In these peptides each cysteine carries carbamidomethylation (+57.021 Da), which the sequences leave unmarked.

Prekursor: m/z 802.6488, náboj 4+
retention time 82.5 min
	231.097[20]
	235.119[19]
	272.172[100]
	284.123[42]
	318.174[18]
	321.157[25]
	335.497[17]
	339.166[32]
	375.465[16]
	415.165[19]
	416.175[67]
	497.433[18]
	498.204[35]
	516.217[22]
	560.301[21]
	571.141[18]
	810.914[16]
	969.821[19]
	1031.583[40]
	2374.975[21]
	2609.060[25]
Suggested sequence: [-17.0265]-QATMTETPTWHRPLQCSSVKQEVKEPR [0.60]
Neutral mass: 3206.566 Da
Ions assigned:
272.172	y2
284.123	b3
415.165	b4
516.217	b5
498.204	b5-H2O

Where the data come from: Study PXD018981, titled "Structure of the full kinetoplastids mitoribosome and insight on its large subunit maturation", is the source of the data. The study covers Leishmania tarentolae and Trypanosoma cruzi cruzi. Digestion protease: trypsin. MS instrument: Q Exactive | fragmentation: HCD.